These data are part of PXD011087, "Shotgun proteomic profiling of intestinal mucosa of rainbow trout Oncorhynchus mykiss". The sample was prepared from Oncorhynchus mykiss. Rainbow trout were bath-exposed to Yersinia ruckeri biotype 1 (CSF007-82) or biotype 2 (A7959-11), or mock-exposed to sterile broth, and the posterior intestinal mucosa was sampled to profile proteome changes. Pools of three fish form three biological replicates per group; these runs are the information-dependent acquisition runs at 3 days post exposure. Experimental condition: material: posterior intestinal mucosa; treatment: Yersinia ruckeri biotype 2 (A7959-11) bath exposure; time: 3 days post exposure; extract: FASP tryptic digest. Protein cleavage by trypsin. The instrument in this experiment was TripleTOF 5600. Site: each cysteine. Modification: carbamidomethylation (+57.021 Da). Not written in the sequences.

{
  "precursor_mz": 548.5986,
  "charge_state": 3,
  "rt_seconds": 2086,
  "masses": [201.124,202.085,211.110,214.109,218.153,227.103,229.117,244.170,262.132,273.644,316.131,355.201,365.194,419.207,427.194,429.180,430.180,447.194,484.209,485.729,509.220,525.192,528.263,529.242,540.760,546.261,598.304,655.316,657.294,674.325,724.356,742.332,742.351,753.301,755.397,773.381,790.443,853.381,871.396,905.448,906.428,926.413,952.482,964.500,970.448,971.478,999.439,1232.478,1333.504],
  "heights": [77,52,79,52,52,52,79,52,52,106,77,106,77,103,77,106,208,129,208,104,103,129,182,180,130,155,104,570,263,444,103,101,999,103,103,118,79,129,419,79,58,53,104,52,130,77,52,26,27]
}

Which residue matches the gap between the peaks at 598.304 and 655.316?
The interval measures 57.012 and matches glycine (G), residue mass 57.021.

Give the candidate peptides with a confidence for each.
* QGFNVQVESGAGDHAK, 99%

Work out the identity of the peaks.
y2-NH3 = 201.124, internal VE-H2O = 211.110, y2 = 218.153, internal VE = 229.117, b3-NH3 = 316.131, a4 = 419.207, y9-H2O²⁺ = 427.194, b4-H2O = 429.180, b4-NH3 = 430.180, b4 = 447.194, y10²⁺ = 485.729, b5-H2O = 528.263, b5-NH3 = 529.242, y11-H2O²⁺ = 540.760, b5 = 546.261, y6 = 598.304, y7 = 655.316, b6-NH3 = 657.294, b6 = 674.325, y8 = 742.351, b7-H2O = 755.397, b7 = 773.381, y9-H2O = 853.381, y9 = 871.396, y10 = 970.448